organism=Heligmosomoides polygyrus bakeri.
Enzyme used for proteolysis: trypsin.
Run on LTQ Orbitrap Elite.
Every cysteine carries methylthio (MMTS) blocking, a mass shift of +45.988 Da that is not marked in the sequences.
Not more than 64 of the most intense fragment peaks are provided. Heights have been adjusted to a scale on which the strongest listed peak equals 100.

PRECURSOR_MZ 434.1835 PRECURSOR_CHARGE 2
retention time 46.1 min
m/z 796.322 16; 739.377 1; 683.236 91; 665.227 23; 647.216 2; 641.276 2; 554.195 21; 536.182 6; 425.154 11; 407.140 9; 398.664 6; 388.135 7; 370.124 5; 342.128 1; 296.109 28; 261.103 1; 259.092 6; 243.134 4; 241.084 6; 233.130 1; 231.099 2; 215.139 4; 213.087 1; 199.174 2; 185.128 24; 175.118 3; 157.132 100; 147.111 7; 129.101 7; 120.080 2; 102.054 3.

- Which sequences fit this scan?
  ALEEECK (confidence 99%)

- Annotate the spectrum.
  Imm-E at 102.054, y1-H2O at 129.101, y1 at 147.111, a2 at 157.132, b2 at 185.128, int. LE-CO at 215.139, int. EE-CO at 231.099, int. EE-H2O at 241.084, int. LE at 243.134, int. EE at 259.092, y2 at 296.109, y5^2 at 342.128, int. EEE-H2O at 370.124, int. EEE at 388.135, y6^2 at 398.664, y3-H2O at 407.140, y3 at 425.154, y4-H2O at 536.182, y4 at 554.195, y5-H2O at 665.227, y5 at 683.236, y6 at 796.322

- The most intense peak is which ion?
  That peak, m/z 157.132, is a2: the first 2 residues (AL), charge 1+, minus CO.

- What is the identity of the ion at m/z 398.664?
  The signal at m/z 398.664 is annotated y6^2: the last 6 residues (LEEECK), charge 2+.

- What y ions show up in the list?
  y1, y2, y3, y4, y5 and y6.